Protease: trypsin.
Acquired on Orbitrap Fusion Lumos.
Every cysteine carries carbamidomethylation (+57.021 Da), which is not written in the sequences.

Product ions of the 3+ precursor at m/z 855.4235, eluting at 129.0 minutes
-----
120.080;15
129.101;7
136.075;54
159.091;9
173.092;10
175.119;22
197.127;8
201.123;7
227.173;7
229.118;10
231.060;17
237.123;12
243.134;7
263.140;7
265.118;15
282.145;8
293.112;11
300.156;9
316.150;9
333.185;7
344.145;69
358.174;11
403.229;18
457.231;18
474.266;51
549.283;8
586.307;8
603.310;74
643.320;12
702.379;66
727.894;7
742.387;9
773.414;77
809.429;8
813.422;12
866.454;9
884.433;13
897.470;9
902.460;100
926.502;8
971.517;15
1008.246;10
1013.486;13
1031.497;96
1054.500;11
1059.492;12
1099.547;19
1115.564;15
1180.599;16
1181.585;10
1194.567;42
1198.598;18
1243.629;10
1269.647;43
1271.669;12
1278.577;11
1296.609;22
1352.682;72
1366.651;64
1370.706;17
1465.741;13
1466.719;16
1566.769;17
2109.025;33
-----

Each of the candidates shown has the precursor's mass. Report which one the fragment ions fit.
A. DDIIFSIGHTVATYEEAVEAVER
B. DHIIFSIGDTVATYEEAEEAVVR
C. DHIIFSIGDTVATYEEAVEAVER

The answer is A. Count the b and y ions that match: 19 for A, 13 for B and 16 for C.

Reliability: almost certain, 99%
Assignments: 120.080 (imm(F)); 136.075 (imm(Y)); 173.092 (internal-AT); 175.119 (y1); 201.123 (internal-SI); 227.173 (internal-II); 229.118 (internal-DI); 231.060 (b2); 237.123 (internal-TY-CO); 265.118 (internal-TY); 282.145 (internal-EAV-H2O); 293.112 (internal-YE); 300.156 (internal-EAV); 316.150 (a3); 344.145 (b3); 403.229 (y3); 457.231 (b4); 474.266 (y4); 603.310 (y5); 702.379 (y6); 773.414 (y7); 884.433 (y8-H2O); 902.460 (y8); 1013.486 (y9-H2O); 1031.497 (y9); 1099.547 (b10); 1180.599 (b11-H2O); 1194.567 (y10); 1198.598 (b11); 1269.647 (b12); 1278.577 (y11-NH3); 1352.682 (b13-H2O); 1366.651 (y12); 1370.706 (b13); 1465.741 (y13); 1566.769 (y14)